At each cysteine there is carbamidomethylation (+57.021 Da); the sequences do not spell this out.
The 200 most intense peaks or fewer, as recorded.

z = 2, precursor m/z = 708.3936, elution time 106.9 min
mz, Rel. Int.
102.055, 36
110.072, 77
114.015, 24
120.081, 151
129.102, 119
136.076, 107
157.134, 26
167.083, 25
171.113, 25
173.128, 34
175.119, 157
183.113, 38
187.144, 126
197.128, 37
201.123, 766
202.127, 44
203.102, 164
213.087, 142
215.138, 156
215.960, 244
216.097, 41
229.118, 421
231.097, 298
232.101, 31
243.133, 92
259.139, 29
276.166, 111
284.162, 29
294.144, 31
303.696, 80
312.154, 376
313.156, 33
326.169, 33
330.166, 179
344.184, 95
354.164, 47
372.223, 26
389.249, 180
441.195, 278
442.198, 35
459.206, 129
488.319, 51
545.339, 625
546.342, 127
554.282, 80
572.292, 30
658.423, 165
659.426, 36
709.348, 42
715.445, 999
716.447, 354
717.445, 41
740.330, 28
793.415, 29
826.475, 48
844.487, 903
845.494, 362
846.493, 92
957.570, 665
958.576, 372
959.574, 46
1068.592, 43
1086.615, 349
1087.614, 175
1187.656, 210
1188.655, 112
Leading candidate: DLTELEGLGVLTR
Certainty: almost certain, 99%
Next best: none close
Modifications: none
Monoisotopic mass: 1414.7668 Da
Intensity explained: 89%
Bond coverage: 11 of 12
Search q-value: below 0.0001
Source protein: Lactose phosphotransferase system repressor (lacR, P26422)
Protein positions: 39-51
Residues whose order the peaks leave open: D1-L2
Peak labels:
715.445 → y7
844.487 → y8
201.123 → a2
957.570 → y9
545.339 → y5
229.118 → b2
312.154 → b3-H2O
958.576 → y9 M+1
845.494 → y8 M+1
716.447 → y7 M+1
1086.615 → y10
231.097 → internal-TE
441.195 → b4-H2O
1187.656 → y11
389.249 → y3
330.166 → b3
1087.614 → y10 M+1
658.423 → y6
203.102 → internal-TE-CO
175.119 → y1
215.138 → internal-LT
213.087 → internal-TE-H2O
459.206 → b4
546.342 → y5 M+1
187.144 → internal-LT-CO
1188.655 → y11 M+1
276.166 → y2
344.184 → internal-LTE
243.133 → internal-EL
846.493 → y8 M+2
554.282 → b5-H2O
488.319 → y4
826.475 → y8-H2O
959.574 → y9 M+2
202.127 → a2 M+1
717.445 → y7 M+2
197.128 → internal-LT-H2O
102.055 → Imm-E
659.426 → y6 M+1
442.198 → b4-H2O M+1
313.156 → b3-H2O M+1
326.169 → internal-LTE-H2O
232.101 → internal-TE M+1
572.292 → b5
259.139 → y2-NH3
372.223 → y3-NH3
171.113 → internal-GL

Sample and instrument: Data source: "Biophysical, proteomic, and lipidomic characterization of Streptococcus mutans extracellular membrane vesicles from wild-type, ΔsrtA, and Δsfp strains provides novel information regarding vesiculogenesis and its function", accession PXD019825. The sample material stems from Streptococcus mutans serotype C. The sample: material: cytoplasmic membrane; medium: Terleckyj defined medium; genotype: srtA deletion. The digesting enzyme was trypsin. The mass spectrometer used for acquisition was Q Exactive HF.